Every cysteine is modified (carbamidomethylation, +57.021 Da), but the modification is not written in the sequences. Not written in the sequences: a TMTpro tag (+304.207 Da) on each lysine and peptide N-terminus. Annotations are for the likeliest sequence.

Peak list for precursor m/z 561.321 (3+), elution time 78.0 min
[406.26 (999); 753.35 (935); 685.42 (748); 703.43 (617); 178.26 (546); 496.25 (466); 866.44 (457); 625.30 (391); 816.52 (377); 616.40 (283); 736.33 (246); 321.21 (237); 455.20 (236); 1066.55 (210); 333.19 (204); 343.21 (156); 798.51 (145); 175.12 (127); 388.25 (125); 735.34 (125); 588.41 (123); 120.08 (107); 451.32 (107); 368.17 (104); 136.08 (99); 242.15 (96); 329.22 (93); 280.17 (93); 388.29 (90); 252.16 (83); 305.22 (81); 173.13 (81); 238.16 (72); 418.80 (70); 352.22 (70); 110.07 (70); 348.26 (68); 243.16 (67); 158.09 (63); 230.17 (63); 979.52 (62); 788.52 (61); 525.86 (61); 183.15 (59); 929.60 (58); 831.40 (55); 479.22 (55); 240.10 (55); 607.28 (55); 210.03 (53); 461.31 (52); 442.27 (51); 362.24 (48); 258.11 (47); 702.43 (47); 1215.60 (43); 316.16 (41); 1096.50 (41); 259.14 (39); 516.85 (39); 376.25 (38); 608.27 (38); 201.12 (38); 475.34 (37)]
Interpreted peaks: 136.08 -> immonium Y | 158.09 -> y1-NH3 | 173.13 -> int(IS-CO) | 175.12 -> y1 | 201.12 -> int(IS) | 240.10 -> int(QE-H2O) | 242.15 -> int(LQ) | 258.11 -> int(QE) | 259.14 -> y2-NH3 | 305.22 -> intact tag | 316.16 -> y3-NH3 | 333.19 -> y3 | 368.17 -> y6-H2O^2+ | 406.26 -> b1 | 479.22 -> y4-NH3 | 496.25 -> y4 | 588.41 -> a3 | 607.28 -> y5-H2O | 608.27 -> y5-NH3 | 616.40 -> b3 | 625.30 -> y5 | 685.42 -> b4-H2O | 703.43 -> b4 | 735.34 -> y6-H2O | 736.33 -> y6-NH3 | 753.35 -> y6 | 788.52 -> a5 | 798.51 -> b5-H2O | 816.52 -> b5 | 866.44 -> y7 | 929.60 -> b6 | 979.52 -> y8 | 1066.55 -> y9
Best hit: TPISLLQEYGTR [0.99]
Mods: only the fixed ones
Monoisotopic mass: 1680.9371 Da
Backbone bonds with an ion: 9 of 11
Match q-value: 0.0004
Taxon: Mus musculus
Residues the ladder does not order: P2-I3, G10-T11

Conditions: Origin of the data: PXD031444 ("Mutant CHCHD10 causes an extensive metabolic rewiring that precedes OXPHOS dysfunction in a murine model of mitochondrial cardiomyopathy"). In terms of species, the sample is from Mus musculus. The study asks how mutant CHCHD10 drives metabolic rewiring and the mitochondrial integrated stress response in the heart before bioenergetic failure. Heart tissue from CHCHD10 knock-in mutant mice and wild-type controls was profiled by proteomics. Sample details: material: heart. Protease used: trypsin. Instrument: Orbitrap Fusion Lumos; fragmentation: HCD.